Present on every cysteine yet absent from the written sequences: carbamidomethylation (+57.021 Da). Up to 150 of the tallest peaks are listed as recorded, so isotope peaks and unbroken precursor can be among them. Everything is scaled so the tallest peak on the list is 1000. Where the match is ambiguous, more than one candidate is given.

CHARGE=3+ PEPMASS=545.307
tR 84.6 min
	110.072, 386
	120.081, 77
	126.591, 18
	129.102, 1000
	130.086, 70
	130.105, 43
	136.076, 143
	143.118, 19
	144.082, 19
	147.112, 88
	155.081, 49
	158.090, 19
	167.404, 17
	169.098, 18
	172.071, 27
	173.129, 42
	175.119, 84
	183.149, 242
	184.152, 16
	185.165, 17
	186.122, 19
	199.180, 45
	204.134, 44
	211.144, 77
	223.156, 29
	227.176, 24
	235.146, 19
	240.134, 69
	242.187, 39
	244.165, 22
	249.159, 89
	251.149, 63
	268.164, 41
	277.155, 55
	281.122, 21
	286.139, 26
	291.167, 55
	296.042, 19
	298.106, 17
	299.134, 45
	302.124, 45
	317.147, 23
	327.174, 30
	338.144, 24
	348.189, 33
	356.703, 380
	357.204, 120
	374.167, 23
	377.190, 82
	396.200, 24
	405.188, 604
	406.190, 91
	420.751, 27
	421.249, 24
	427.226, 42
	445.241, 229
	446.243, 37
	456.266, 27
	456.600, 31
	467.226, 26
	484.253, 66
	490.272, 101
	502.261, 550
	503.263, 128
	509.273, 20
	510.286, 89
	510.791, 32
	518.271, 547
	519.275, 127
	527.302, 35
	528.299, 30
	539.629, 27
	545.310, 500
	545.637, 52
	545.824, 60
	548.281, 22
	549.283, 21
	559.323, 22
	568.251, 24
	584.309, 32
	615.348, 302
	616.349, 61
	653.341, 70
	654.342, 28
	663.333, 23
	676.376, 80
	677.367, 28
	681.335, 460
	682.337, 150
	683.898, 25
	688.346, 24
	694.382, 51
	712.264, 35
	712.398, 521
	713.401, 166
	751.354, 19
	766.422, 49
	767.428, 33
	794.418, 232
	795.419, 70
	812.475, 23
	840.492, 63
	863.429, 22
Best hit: N(-nh3)GIHLYLKPLGPGSGK
Confidence: tentative, 60%
Measured neutral mass: 1632.899 Da
Ions assigned: 110.072 imm(H), 129.102 y(1)-18, 130.086 y(1)-17, 130.105 y(1)-18+i, 136.076 imm(Y), 147.112 y(1), 155.081 int(GP), 183.149 int(PL-28), 184.152 int(PL-28)+i, 186.122 y(2)-18, 204.134 y(2), 211.144 int(PL), 223.156 int(IH-28), 240.134 a(3), 242.187 int(LK), 249.159 int(LY-28), 251.149 int(IH), 268.164 int(PLG), 277.155 int(LY), 291.167 y(3), 299.134 int(GPGS), 348.189 y(4), 356.703 y(8)(2+), 357.204 y(8)(2+)+i, 377.190 a(4), 405.188 b(4), 406.190 b(4)+i, 420.751 y(9)(2+), 421.249 y(9)(2+)+i, 427.226 y(5)-18, 445.241 y(5), 446.243 y(5)+i, 456.266 y(13)(3+), 456.600 y(13)(3+)+i, 484.253 y(6)-18, 502.261 y(6), 503.263 y(6)+i, 509.273 int(PLGPGS), 510.286 b(9)(2+), 510.791 b(9)(2+)+i, 518.271 b(5), 519.275 b(5)+i, 539.629 precursor-17(3+), 545.310 precursor(3+), 615.348 y(7), 616.349 y(7)+i, 653.341 a(6), 654.342 a(6)+i, 681.335 b(6), 682.337 b(6)+i, 683.898 y(13)(2+), 694.382 y(8)-18, 712.398 y(8), 713.401 y(8)+i, 766.422 a(7), 767.428 a(7)+i, 794.418 b(7), 795.419 b(7)+i, 840.492 y(9)

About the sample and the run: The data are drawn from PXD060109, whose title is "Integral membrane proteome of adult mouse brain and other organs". The sample was taken from Mus musculus. Conditions of this sample: genotype: wild type; material: kidney; extract: integral membrane fraction (carbonate-extracted); time: adult. Protein digestion was performed with trypsin.